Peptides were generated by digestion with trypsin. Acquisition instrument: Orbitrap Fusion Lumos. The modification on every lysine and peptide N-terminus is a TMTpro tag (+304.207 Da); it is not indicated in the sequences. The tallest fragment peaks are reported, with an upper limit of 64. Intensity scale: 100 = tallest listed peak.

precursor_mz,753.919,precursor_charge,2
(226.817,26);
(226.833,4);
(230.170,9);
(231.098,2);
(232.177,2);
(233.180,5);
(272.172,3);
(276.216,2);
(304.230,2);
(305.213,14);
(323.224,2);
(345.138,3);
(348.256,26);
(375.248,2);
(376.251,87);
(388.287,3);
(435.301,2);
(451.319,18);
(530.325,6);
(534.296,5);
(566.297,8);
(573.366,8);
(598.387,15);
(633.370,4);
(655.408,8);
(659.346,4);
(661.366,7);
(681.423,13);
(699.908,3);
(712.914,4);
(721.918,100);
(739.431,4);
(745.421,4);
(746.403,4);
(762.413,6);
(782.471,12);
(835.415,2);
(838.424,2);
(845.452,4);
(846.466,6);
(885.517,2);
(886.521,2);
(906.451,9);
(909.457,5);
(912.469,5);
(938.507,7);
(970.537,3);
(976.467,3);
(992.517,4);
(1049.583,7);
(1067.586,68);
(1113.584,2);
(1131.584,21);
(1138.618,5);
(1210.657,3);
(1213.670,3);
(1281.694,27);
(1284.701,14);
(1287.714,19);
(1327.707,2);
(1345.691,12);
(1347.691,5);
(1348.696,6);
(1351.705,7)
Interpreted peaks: y1 at 451.319; y2 at 598.387; y3 at 745.421; y4 at 846.466; y7 at 1131.584; y7++ at 566.297; b1 at 376.251; b3 at 530.325; b4 at 661.366; b5 at 762.413; y3-CH4SO at 681.423; y4-CH4SO at 782.471; y6-CH4SO at 970.537; y7-CH4SO at 1067.586; y7-H2O at 1113.584; y7-CH4SO++ at 534.296; b6-CH4SO at 845.452; b7-CH4SO at 992.517; a1 at 348.256; a4 at 633.370; p-CH4SO++ at 721.918; tag ion at 305.213
ID: APGMTM[Oxidation]FK
Confidence: 0.99
Bonds covered: 6 of 7
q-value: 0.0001
Precursor neutral mass: 1505.823 Da